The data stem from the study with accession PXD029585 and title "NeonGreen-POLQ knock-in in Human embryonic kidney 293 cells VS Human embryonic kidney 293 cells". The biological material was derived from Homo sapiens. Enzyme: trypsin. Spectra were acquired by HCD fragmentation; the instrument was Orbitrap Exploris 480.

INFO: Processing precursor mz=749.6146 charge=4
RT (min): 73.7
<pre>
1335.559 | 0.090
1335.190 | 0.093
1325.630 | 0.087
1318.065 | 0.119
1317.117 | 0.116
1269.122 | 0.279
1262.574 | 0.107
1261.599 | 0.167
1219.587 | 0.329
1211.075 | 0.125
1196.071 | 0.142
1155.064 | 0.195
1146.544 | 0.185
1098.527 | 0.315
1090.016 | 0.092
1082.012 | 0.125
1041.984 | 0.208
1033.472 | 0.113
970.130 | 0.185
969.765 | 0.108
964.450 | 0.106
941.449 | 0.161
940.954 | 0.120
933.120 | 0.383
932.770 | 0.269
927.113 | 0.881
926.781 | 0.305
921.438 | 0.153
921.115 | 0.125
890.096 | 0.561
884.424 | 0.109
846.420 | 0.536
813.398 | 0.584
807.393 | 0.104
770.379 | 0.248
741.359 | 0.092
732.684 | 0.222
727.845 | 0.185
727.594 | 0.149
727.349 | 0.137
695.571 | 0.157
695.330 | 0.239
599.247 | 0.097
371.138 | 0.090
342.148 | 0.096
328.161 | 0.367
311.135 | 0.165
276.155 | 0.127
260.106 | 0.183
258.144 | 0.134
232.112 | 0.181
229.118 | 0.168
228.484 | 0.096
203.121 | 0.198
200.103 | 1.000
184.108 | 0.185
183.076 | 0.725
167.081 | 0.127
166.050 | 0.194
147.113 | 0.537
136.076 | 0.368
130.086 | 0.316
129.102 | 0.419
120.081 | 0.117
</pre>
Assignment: AQQMVEILSDENRNLRQELEGCYEK
Probability: 99%
Modified residues: none
Monoisotopic mass: 2994.4175 Da
Protein: Angiomotin (AMOT, Q4VCS5)
Protein's organism: Homo sapiens
Order not shown by the fragments: A1-Q2, S9-D10, E11-R13, N14-E20, G21-Y23
Peaks accounted for:
129.102 → y(1)-18
130.086 → y(1)-17
136.076 → immonium Y
147.113 → y(1)
183.076 → b(2)-17
200.103 → b(2)
229.118 → int VE
232.112 → int QM-28
258.144 → y(2)-18
260.106 → int QM
276.155 → y(2)
311.135 → b(3)-17
328.161 → b(3)
599.247 → y(5)
732.684 → y(18)^3
741.359 → y(12)^2
770.379 → y(19)^3
813.398 → y(20)^3
846.420 → y(21)^3
890.096 → y(22)^3
940.954 → y(15)^2
941.449 → y(15)^2 M+1
1033.472 → y(17)-17^2
1041.984 → y(17)^2
1090.016 → y(18)-17^2
1098.527 → y(18)^2
1146.544 → y(19)-17^2
1155.064 → y(19)^2
1211.075 → y(20)-17^2
1219.587 → y(20)^2
1269.122 → y(21)^2
1325.630 → y(22)-18^2